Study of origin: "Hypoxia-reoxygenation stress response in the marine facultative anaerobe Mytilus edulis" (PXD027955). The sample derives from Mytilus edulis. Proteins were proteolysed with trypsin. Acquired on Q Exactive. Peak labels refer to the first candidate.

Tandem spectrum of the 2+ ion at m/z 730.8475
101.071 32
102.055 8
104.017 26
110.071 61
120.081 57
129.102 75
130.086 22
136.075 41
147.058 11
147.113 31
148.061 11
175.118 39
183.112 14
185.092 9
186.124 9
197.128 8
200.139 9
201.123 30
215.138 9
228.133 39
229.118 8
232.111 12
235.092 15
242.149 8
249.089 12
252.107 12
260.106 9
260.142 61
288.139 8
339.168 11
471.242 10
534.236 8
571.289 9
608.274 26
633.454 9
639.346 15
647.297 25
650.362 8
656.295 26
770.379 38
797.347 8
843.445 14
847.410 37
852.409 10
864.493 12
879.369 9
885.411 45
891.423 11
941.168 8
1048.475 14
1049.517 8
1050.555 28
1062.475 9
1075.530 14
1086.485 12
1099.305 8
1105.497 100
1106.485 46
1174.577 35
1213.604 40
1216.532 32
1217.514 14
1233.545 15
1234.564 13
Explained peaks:
y1 +R: 175.12
y5: 639.35
y6 +M: 770.38
y7 +D: 885.41
y8 +Y: 1048.48
y9 +G: 1105.50
y10 +Q: 1233.55
b3 +AGV: 228.13
y10-NH3: 1216.53
y10-H2O^2: 608.27
b4-NH3: 339.17
a2: 101.07
a3: 200.14
imm. Y: 136.08
Leading candidate: AGVQGYDMSTYIR
Confidence: 0.99
Precursor error: +2.7 ppm
Share of listed intensity explained: 32%
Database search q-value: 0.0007
Source protein: PICALM (MEDL_50572, A0A8S3U662)
Location: 113-125
Organism: Mytilus edulis